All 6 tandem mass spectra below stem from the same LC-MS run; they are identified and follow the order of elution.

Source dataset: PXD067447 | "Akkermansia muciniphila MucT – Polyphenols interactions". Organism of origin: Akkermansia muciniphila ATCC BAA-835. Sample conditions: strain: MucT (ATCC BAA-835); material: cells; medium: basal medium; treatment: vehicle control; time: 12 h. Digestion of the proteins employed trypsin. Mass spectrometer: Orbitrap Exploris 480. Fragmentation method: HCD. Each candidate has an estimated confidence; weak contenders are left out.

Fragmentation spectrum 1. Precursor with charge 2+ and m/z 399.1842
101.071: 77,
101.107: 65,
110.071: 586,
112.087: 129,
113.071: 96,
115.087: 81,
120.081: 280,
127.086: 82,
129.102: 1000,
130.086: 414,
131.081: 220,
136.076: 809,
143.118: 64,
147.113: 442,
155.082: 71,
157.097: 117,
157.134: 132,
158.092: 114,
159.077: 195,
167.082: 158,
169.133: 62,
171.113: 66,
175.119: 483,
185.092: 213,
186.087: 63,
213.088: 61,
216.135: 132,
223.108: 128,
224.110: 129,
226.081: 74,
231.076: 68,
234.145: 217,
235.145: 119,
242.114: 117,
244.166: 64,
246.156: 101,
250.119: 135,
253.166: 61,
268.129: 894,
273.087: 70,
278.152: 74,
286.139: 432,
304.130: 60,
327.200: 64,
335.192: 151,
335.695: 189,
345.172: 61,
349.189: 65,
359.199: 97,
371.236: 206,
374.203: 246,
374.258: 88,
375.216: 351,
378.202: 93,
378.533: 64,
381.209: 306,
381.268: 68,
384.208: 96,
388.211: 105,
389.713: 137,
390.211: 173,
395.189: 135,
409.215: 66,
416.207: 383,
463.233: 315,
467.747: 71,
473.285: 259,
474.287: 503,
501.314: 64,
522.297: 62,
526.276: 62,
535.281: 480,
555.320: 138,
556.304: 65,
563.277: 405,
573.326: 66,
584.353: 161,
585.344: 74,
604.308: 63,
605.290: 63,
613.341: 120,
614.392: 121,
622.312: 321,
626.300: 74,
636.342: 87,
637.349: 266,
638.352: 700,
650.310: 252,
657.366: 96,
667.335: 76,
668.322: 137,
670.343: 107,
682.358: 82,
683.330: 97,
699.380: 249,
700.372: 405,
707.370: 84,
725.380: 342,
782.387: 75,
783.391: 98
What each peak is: 147.11 = y1 +K, 278.15 = y2 +M, 463.23 = y4 +GQ, 626.30 = y5 +Y, 683.33 = y6 +G, 129.10 = y1-18, 130.09 = y1-17, 101.07 = immonium Q, 101.11 = immonium K, 136.08 = immonium Y
Proposed sequence: NGYGQMK (probable)
Likely co-fragmented peptide: RMGAFSK, 2+, precursor 398.71. Ions: 234.15 = y2, 345.17 = b3, 416.21 = b4, 563.28 = b5, 650.31 = b6

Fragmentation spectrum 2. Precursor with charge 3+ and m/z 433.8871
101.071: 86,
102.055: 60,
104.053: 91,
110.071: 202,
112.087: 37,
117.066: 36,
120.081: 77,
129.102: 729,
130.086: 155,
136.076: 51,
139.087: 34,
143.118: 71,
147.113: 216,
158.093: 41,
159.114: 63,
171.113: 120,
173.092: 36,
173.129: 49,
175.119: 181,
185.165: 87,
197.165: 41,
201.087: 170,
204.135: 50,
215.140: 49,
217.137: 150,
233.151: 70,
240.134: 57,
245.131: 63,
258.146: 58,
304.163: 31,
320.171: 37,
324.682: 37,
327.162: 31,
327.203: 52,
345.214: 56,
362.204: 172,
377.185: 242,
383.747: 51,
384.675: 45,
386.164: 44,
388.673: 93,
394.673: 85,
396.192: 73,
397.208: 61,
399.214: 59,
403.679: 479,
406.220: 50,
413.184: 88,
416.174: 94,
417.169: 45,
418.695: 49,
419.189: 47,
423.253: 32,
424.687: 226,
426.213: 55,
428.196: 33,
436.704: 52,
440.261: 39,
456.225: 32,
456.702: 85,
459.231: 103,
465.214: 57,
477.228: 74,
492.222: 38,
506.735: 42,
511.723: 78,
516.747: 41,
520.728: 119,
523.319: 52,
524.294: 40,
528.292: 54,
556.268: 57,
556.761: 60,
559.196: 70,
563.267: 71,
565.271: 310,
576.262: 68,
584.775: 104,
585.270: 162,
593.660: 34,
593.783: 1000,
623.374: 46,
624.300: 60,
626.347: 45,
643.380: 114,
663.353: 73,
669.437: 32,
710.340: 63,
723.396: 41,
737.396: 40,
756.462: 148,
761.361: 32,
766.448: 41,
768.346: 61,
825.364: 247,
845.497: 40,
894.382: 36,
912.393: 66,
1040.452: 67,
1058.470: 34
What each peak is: 147.11 = y1 +K, 362.20 = y3 +SQ, 477.23 = y4 +D, 624.30 = y5 +F, 761.36 = y6 +H, 459.23 = y7^2+ +R, 516.75 = y8^2+ +D, 565.27 = y9^2+ +P, 377.19 = y9^3+, 593.78 = y10^2+ +G, 396.19 = y10^3+, 171.11 = b2 +IG, 129.10 = y1-18, 130.09 = y1-17, 258.15 = y2-17, 173.09 = y3-17^2+, 556.27 = y9-18^2+, 556.76 = y9-17^2+, 584.78 = y10-18^2+, 585.27 = y10-17^2+, 143.12 = a2, 426.21 = internal GPDR, 768.35 = internal PDRHFD, 101.07 = immonium Q, 110.07 = immonium H, 112.09 = immonium R-17, 120.08 = immonium F
Proposed sequence: IGPDRHFDSQK (secure)

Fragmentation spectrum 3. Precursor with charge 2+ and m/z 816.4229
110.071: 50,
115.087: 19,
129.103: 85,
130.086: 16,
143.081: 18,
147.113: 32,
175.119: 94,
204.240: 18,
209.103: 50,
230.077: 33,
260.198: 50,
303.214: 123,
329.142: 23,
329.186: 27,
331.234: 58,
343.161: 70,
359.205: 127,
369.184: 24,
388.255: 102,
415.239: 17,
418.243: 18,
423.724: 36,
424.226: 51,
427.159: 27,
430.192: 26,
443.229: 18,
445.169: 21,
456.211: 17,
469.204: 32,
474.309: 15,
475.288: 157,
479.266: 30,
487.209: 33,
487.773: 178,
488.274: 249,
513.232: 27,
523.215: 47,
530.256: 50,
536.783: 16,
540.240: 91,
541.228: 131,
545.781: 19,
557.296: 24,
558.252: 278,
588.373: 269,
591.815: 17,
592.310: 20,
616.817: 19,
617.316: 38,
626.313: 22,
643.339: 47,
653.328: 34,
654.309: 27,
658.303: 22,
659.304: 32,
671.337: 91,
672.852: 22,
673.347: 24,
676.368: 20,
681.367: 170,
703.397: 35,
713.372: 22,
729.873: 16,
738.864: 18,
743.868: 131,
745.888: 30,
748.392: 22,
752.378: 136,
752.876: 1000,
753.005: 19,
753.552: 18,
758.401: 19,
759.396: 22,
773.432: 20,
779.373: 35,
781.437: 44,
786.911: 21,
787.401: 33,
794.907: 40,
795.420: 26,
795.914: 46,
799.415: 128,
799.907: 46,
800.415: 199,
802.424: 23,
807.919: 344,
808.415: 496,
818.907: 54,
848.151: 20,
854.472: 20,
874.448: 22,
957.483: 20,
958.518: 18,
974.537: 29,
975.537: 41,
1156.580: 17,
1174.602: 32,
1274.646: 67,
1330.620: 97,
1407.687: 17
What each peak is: 147.11 = y1 +K, 303.21 = y2 +R, 418.24 = y3 +D, 974.54 = y8, 487.77 = y8^2+, 143.08 = b2 +AA, 329.14 = b4 +EG, 658.30 = b7 +LTD, 129.10 = y1-18, 130.09 = y1-17, 643.34 = y11-18^2+, 115.09 = a2
Proposed sequence: AAEGLTDSIAERDRK (probable)

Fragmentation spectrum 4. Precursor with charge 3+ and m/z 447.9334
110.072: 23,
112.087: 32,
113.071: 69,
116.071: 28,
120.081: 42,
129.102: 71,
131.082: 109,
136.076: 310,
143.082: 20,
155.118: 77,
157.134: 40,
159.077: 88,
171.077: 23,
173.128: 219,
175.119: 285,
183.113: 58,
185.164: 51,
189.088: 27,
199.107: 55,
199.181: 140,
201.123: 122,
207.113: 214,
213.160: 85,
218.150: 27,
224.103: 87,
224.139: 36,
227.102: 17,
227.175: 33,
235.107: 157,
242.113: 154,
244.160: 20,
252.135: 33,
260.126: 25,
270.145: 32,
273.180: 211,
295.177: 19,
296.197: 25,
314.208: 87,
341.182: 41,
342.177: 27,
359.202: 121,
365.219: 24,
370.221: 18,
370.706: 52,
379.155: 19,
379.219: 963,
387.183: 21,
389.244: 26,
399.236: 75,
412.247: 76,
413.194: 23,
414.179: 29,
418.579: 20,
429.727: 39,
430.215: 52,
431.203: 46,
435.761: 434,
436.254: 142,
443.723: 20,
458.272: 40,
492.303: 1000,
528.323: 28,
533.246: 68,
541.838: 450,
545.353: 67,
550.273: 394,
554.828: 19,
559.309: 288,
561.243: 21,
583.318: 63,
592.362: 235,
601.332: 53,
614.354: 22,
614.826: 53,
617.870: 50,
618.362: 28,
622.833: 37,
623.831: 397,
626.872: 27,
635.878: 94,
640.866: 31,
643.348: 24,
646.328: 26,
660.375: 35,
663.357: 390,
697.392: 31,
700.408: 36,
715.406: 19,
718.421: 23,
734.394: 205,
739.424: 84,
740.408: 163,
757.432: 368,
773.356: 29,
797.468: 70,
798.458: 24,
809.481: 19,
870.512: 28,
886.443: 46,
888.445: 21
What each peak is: 175.12 = y1 +R, 545.35 = y4 +TIR, 273.18 = y4^2+, 660.38 = y5 +D, 757.43 = y6 +P, 379.22 = y6^2+, 870.51 = y7 +I, 435.76 = y7^2+, 492.30 = y8^2+ +L, 541.84 = y9^2+ +V, 592.36 = y10^2+ +T, 635.88 = y11^2+ +S, 159.08 = b2 +AS, 260.13 = b3 +T, 528.32 = y4-17, 643.35 = y5-17, 739.42 = y6-18, 740.41 = y6-17, 370.71 = y6-17^2+, 626.87 = y11-18^2+, 242.11 = b3-18, 341.18 = b4-18, 131.08 = a2, 171.08 = internal ST-18, 173.13 = internal TV-28, 183.11 = internal TV-18, 185.16 = internal VL-28, 189.09 = internal ST, 199.18 = internal LI-28, 201.12 = internal TV, 213.16 = internal VL, 227.18 = internal LI, 296.20 = internal TVL-18, 314.21 = internal TVL, 583.32 = internal PDTIR, 112.09 = immonium R-17
Proposed sequence: ASTVLIPDTIRR (secure)

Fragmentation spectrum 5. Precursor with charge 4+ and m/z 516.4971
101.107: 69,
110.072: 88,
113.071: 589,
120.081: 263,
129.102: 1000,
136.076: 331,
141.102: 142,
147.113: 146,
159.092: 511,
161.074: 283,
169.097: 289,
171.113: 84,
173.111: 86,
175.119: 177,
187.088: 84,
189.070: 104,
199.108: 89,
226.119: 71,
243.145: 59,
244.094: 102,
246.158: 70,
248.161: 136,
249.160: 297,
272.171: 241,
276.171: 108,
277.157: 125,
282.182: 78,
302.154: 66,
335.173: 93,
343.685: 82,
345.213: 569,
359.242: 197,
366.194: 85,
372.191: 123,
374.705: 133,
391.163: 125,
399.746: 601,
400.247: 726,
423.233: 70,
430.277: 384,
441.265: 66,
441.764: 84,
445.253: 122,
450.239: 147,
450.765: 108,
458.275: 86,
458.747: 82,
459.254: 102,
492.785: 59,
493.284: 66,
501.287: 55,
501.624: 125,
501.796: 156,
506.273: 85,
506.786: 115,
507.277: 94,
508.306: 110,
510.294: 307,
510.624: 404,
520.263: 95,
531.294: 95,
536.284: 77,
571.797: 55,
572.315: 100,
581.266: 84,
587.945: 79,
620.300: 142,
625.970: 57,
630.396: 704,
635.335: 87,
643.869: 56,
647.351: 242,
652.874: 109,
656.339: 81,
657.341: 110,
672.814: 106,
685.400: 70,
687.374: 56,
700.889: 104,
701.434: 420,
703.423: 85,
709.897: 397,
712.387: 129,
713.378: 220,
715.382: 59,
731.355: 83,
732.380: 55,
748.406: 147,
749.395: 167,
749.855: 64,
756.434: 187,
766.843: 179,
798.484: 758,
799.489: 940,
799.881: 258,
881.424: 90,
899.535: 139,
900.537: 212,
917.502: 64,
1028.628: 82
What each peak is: 147.11 = y1 +K, 248.16 = y2 +T, 345.21 = y3 +P, 173.11 = y3^2+, 531.29 = y4 +W, 581.27 = y10^2+, 799.88 = y14^2+, 587.95 = y15^3+ +Y, 189.07 = b2 +GM, 302.15 = b3 +I, 520.26 = b9^2+, 766.84 = b14^2+, 129.10 = y1-18, 161.07 = a2, 101.11 = immonium K, 110.07 = immonium H, 120.08 = immonium F, 136.08 = immonium Y, 159.09 = immonium W
Proposed sequence: GMIYTAKHHDGFCAWPTK (secure)
Likely co-fragmented peptide: KNEFKTPALSALAR, 3+, precursor 515.96. Ions: 175.12 = y1, 243.15 = b2, 246.16 = y2, 359.24 = y3, 372.19 = b3, 430.28 = y4, 630.40 = y6, 647.35 = b5, 701.43 = y7, 798.48 = y8, 899.54 = y9

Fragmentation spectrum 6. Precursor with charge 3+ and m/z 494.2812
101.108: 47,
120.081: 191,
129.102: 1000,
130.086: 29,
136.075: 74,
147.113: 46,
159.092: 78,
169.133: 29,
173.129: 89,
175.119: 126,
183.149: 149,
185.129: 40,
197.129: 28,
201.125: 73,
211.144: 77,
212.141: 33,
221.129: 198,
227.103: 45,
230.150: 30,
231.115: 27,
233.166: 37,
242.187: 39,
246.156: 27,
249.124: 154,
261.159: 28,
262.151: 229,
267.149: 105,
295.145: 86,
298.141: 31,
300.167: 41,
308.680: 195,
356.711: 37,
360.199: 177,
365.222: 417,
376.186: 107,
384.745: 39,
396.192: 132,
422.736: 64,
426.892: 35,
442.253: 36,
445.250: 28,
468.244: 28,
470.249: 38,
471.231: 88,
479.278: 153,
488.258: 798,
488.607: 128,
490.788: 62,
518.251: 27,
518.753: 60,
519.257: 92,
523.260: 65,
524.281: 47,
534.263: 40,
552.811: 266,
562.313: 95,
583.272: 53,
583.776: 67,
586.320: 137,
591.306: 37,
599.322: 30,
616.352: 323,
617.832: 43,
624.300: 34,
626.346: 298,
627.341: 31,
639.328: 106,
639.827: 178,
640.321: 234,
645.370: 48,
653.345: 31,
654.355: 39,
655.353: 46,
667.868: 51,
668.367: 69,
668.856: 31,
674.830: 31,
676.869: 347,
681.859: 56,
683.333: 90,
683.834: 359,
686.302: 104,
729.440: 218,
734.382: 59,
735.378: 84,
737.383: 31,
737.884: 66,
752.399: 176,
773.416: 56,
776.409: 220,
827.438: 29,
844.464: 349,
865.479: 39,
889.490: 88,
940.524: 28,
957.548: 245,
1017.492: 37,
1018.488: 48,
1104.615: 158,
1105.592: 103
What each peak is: 175.12 = y1 +R, 246.16 = y2 +A, 360.20 = y3 +N, 488.26 = y4 +Q, 616.35 = y5 +K, 308.68 = y5^2+, 729.44 = y6 +L, 365.22 = y6^2+, 844.46 = y7 +D, 422.74 = y7^2+, 957.55 = y8 +L, 479.28 = y8^2+, 1104.62 = y9 +F, 552.81 = y9^2+, 626.35 = y10^2+ +F, 676.87 = y11^2+ +T, 230.15 = b2 +KT, 752.40 = b6, 865.48 = b7 +L, 470.25 = y4-18, 471.23 = y4-17, 599.32 = y5-17, 300.17 = y5-17^2+, 356.71 = y6-17^2+, 827.44 = y7-17, 940.52 = y8-17, 617.83 = y10-17^2+, 667.87 = y11-18^2+, 212.14 = b2-18, 734.38 = b6-18, 735.38 = b6-17, 101.11 = a1, 488.61 = p-17^3+, 221.13 = internal TF-28, 231.12 = internal TF-18, 233.17 = internal FL-28, 242.19 = internal LK, 249.12 = internal TF, 261.16 = internal FL, 267.15 = internal FF-28, 295.15 = internal FF, 376.19 = internal FLD, 396.19 = internal TFF, 120.08 = immonium F, 668.37 = y11-18^2+ M+1
Proposed sequence: KTFFLDLKQNAR (secure)